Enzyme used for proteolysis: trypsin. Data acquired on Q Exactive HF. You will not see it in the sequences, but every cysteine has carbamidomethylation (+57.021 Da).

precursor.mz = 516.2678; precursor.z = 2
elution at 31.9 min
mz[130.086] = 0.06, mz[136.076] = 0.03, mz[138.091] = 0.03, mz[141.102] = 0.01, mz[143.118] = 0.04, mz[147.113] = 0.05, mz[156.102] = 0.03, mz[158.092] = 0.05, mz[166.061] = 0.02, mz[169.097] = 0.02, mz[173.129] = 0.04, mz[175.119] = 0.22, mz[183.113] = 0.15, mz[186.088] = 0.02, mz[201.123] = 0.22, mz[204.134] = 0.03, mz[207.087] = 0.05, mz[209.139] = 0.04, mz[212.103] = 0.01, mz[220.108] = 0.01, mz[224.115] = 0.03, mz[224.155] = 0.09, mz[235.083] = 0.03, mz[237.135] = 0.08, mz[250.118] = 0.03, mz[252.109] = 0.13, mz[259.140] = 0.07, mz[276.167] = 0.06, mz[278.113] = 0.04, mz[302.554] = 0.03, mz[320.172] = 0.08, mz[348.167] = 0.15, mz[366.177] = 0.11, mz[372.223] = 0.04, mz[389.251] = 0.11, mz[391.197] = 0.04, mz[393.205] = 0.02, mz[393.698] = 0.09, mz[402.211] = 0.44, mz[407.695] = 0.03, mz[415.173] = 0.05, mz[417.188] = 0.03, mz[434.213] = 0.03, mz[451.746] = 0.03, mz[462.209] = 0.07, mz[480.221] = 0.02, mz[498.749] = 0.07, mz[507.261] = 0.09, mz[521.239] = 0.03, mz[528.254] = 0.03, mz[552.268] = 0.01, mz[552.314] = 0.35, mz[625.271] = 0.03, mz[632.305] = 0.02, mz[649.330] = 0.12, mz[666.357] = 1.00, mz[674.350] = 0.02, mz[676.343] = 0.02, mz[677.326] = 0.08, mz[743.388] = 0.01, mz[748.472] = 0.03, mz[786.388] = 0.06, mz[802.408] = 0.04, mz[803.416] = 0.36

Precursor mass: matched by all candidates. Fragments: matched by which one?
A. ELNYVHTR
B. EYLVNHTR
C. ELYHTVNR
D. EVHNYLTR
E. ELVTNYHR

D, EVHNYLTR.

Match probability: 0.99
What each peak is:
666.357,y5
402.211,y6(2+)
803.416,y6
552.314,y4
175.119,y1
201.123,a2
348.167,b3-18
252.109,internal-HN
649.330,y5-17
389.251,y3
366.177,b3
393.698,y6-17(2+)
507.261,parent-18(2+)
237.135,internal-VH
259.140,y2-17
462.209,b4-18
786.388,y6-17
276.167,y2
158.092,y1-17
415.173,internal-HNY
209.139,internal-VH-28
391.197,internal-NYL
372.223,y3-17
278.113,internal-NY
528.254,internal-HNYL
136.076,imm Y
250.118,internal-NY-28
625.271,b5-18
451.746,y7(2+)
224.115,internal-HN-28
393.205,y6-18(2+)
480.221,b4